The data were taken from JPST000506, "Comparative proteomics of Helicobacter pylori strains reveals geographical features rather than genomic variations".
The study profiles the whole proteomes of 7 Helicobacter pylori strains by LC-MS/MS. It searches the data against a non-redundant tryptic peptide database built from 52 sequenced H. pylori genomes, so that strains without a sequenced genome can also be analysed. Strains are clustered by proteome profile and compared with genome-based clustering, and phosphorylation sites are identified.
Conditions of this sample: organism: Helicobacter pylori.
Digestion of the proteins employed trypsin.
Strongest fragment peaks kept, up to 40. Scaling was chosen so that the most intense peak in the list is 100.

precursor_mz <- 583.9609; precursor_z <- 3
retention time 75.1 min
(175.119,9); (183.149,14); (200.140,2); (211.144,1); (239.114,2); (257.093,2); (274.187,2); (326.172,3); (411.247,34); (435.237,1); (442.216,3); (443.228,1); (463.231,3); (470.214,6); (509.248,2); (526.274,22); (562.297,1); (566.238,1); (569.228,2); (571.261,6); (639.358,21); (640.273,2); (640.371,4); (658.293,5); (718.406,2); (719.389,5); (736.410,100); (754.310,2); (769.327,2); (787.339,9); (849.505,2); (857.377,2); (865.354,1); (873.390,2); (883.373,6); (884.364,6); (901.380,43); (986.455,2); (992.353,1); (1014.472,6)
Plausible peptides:
1) FGQHTSENIPIDHVR [65%]
2) FGQHTSENIPLDHVR [35%]
Peak labels (top candidate):
y1 175.12
y2 274.19
y3 411.25
y4 526.27
y5 639.36
y6 736.41
b4 470.21
b5 571.26
b6 658.29
b7 787.34
b8 901.38
b9 1014.47
y4-17 509.25
y6-18 718.41
y6-17 719.39
b7-18 769.33
b8-18 883.37
a8 873.39
IP-28 internal 183.15
IP internal 211.14
HT internal 239.11
PID internal 326.17
PIDH internal 463.23
PIDHV internal 562.30